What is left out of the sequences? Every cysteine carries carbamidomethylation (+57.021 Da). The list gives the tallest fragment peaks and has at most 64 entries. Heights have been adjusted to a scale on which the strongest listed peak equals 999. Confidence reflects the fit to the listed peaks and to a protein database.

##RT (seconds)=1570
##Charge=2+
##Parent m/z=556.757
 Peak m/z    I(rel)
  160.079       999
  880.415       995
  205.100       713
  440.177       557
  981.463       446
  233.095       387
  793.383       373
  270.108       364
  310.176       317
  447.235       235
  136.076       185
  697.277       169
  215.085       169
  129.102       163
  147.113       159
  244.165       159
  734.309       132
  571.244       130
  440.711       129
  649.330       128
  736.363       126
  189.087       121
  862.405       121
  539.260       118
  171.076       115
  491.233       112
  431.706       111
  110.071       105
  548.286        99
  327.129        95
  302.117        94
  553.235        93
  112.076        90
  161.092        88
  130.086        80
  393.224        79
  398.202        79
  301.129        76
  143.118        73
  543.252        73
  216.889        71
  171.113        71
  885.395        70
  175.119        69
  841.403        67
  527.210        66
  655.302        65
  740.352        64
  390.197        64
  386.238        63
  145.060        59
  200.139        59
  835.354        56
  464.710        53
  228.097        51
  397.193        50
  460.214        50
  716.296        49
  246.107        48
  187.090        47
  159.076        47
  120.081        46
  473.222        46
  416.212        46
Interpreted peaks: imm H = 110.071 | y1-H2O = 129.102 | y1-NH3 = 130.086 | imm Y = 136.076 | int(SG) = 145.060 | y1 = 147.113 | int(TS-CO) = 161.092 | int(TS-H2O) = 171.076 | int(TS) = 189.087 | a2 = 205.100 | b2-H2O = 215.085 | int(TSG-H2O) = 228.097 | b2 = 233.095 | int(TSG) = 246.107 | int(HY) = 301.129 | b3-H2O = 302.117 | y2 = 310.176 | y7^2 = 397.193 | y8-H2O^2 = 431.706 | y8^2 = 440.711 | y3 = 447.235 | y9^2 = 491.233 | y4 = 548.286 | y5 = 649.330 | y6 = 736.363 | y7 = 793.383 | y8-H2O = 862.405 | y8 = 880.415 | y9 = 981.463
Top candidate: MTSGSTTHYK
Confidence: secure
Molecular formula: C46H73N13O17S
Explained intensity: 57%
Bond coverage: 9 of 9
Protein match: ADP/ATP translocase (A0A0F7SX68)
Location: 246-255
Taxon: Phaffia rhodozyma
Neutral mass: 1111.499 Da
Peptide ends: one end was not made by the enzyme
Order not shown by the fragments: none

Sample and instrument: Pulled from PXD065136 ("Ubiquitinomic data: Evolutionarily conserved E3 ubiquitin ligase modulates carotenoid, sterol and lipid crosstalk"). The sample under study is from Phaffia rhodozyma. Experimental condition: strain: CBS 6938; material: cells; time: 12 h culture; extract: K-ε-GG ubiquitin remnant peptide enrichment. The proteins underwent trypsin digestion. Mass spectrometer Q Exactive HF-X, fragmentation HCD.